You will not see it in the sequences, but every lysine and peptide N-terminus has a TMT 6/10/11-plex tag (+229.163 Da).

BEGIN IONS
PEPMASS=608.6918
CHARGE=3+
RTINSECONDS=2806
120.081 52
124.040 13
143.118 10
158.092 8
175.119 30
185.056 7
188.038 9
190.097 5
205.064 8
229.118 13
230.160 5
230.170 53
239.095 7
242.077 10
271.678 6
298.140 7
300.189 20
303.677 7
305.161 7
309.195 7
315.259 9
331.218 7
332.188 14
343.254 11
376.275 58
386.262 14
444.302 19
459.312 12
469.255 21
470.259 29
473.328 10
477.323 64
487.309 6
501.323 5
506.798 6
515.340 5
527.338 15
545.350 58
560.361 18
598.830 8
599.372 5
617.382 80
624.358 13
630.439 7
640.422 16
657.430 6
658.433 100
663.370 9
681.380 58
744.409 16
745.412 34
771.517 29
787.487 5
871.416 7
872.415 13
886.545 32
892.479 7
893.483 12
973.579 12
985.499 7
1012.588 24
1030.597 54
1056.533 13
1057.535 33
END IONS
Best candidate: TLTIIDSGIGM[+15.9949]TK
Conf.: 0.99
Close rivals: none
Modified residues: oxidation on M11
Molecular formula: C74[13C]8H144N16[15N]2O25S
Monoisotopic mass: 1823.0480 Da
Explained intensity: 62%
Bonds covered: 12 of 12
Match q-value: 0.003
Precursor neutral mass: 1823.054 Da
Order not shown by the fragments: none
Fragment annotation: y1 (376.28); y2 (477.32); y3 (624.36); y4 (681.38); b1 (331.22); b2 (444.30); b3 (545.35); b4 (658.43); b5 (771.52); b6 (886.55); b7 (973.58); b8 (1030.60); y2-H2O (459.31); y2-H2O^2+ (230.16); y3-CH4SO (560.36); y3-H2O^2+ (303.68); y4-CH4SO (617.38); y4-H2O (663.37); y4-H2O^2+ (332.19); y6-CH4SO (787.49); b3-H2O (527.34); b4-H2O (640.42); b8-H2O (1012.59); a4 (630.44); int(GM[+15.9949]) (205.06); int(ID) (229.12); tag ion (230.17)

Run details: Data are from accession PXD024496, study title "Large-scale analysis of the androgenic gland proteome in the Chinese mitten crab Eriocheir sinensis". Sample source (organism): Eriocheir sinensis. Androgenic glands ground in liquid nitrogen, sonicated in lysis buffer, proteins digested; peptides likely fractionated and analysed by LC-MS/MS on a Q Exactive HF. Sample conditions: material: androgenic gland. Digestion of the proteins employed trypsin. MS instrument: Q Exactive HF | fragmentation: HCD.